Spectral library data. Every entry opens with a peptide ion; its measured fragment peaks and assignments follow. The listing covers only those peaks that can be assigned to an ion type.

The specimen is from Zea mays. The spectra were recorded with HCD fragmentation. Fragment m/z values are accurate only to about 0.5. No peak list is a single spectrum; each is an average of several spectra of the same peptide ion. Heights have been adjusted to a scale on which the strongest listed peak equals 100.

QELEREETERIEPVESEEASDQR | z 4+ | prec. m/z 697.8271
175.2 12 y1
241.2 6 b2-NH3
303.3 100 y2
401.3 6 y3-NH3
418.3 13 y3
505.3 42 y4
506.3 12 y4 iso1
559.2 6 y5-NH3
576.4 58 y5
577.4 17 y5 iso1
687.4 13 y6-H2O
688.7 14 y12 2+
693.6 23 parent-H2O 4+
705.4 60 y6
706.4 15 y6 iso1
772.1 45 b12 2+
816.5 6 y7-H2O
834.5 16 y7
835.5 8 y7 iso1
870.2 52 b14 2+
887.8 11 y15 2+ or y22 3+
921.5 31 y8
922.6 10 y8 iso1
934.8 60 b15 2+
969.3 42 b16-H2O 2+
978.2 21 b16 2+
1032.5 6 y9-H2O
1042.8 33 b17 2+
1050.5 10 y9
1107.2 10 b18 2+
Posterior probability: 99%

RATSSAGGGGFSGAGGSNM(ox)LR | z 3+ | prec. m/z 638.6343
175.2 18 y1
288.3 7 y2
329.2 5 b3
475.3 10 b11 2+ or a5
485.4 10 b5-H2O
510.0 13 b12-H2O 2+
518.9 9 b12 2+
538.3 8 b13-H2O 2+
549.4 10 y4
574.4 15 b6
636.5 11 y5
693.4 19 y6
694.4 5 y6 iso1
745.4 23 b9
746.5 6 b9 iso1
750.4 63 y7
751.4 19 y7 iso1
802.5 100 b10
803.5 29 b10 iso1
821.4 14 y8
878.5 26 y9
949.5 24 b11
950.5 9 b11 iso1
965.5 17 y10
966.5 7 y10 iso1
1036.6 7 b12
1093.6 10 b13
Posterior probability: 99%

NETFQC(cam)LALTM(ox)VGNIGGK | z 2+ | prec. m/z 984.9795
147.1 23 y1
204.1 38 y2
226.2 41 b2-H2O
244.1 93 b2
261.2 84 y3
327.3 80 b3-H2O
345.2 52 b3
374.2 29 y4
474.3 36 b4-H2O
488.3 47 y5
545.3 88 y6
546.3 35 y6 iso1
644.4 48 y7
780.3 26 b6
791.5 65 y8
892.6 100 y9
976.2 27 parent-H2O 2+
1005.7 53 y10
1076.6 64 y11
1189.6 32 y12
1349.8 36 y13
1350.8 28 y13 iso1
1477.8 23 y14
Posterior probability: 99%

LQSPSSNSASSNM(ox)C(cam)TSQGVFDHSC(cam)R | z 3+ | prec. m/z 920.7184
175.1 13 y1
242.1 30 b2
329.3 19 b3
422.4 17 y3
541.3 11 y4-H2O
559.3 33 y4
583.4 12 b6-NH3
656.3 14 y5-H2O
674.3 24 y5
697.3 14 b7-NH3
801.4 10 b8
811.6 18 y22 3+
819.4 27 b16-H2O 2+
821.5 32 y6
872.4 26 b9
873.3 10 b9 iso1
877.5 100 y24-H2O 3+ or y24-NH3 3+
901.5 23 y15 2+
945.2 30 y16 2+
977.5 35 y8
980.7 17 y17 2+
1024.0 11 y18 2+
1124.5 22 y20 2+
1192.6 20 y10
1260.3 69 y23 2+
Posterior probability: 99%

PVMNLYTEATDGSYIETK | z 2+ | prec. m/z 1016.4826
136.0 32 imm(Y)
147.2 20 y1
169.1 99 a2
197.2 100 b2
231.2 30 y2-NH3
248.2 31 y2
328.3 43 b3
377.3 24 y3
414.3 22 a4
442.3 81 b4
490.4 36 y4
527.4 48 a5
538.4 19 b5-NH3
555.3 51 b5
556.4 19 b5 iso1
653.5 31 y5
690.5 24 a6
701.4 15 b6-NH3
718.5 24 b6
797.5 61 y7
798.5 36 y7 iso1
912.5 22 y8
1007.5 14 parent-H2O 2+
1013.6 49 y9
1084.6 47 y10
1085.5 41 y10 iso1
1195.6 16 y11-H2O
1213.7 46 y11
1214.6 18 y11 iso1
1292.7 16 b12
1314.7 72 y12
1315.7 58 y12 iso1
1459.8 19 y13-H2O
1477.7 74 y13
1478.7 49 y13 iso1
Posterior probability: 99%

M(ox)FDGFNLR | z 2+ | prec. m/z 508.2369
157.0 36 y1-H2O
175.1 44 y1
267.1 55 a2
275.1 8 y4 2+
288.1 13 y2
295.1 14 b2
402.2 24 y3
403.1 5 y3 iso1
410.1 7 b3
467.2 8 b4
499.4 14 parent-H2O 2+
549.2 15 y4
550.2 7 y4 iso1
606.3 100 y5
607.3 26 y5 iso1
704.3 10 y6-NH3
721.3 100 y6
722.4 32 y6 iso1
868.4 26 y7
869.5 12 y7 iso1
Posterior probability: 99%